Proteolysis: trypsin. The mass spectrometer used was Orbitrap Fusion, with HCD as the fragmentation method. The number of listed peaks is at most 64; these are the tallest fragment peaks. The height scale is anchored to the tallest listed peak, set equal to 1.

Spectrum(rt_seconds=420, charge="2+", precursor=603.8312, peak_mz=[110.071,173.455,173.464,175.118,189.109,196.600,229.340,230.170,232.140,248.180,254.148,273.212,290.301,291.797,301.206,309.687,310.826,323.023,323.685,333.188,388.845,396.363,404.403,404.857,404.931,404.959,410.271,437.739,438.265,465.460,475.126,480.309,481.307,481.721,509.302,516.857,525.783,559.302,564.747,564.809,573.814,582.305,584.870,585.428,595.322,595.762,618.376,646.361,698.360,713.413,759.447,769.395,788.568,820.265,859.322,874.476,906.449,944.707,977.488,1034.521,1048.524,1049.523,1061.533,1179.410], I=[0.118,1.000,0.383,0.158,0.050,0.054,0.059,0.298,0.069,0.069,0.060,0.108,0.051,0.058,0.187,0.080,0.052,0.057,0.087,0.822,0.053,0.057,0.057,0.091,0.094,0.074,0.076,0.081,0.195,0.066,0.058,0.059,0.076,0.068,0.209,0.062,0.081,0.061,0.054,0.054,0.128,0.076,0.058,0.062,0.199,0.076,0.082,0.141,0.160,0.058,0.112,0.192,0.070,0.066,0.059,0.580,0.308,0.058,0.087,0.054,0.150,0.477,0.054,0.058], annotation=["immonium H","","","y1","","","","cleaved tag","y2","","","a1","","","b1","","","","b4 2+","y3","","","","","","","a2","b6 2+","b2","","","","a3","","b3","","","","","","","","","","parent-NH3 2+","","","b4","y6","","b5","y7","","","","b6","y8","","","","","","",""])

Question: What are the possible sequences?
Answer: [+229.1629]-AHAHLDTGR, probability 99%

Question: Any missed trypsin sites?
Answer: None.

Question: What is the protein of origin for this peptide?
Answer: Neutral alpha-glucosidase AB (GANAB, Q14697), residues 675 to 683.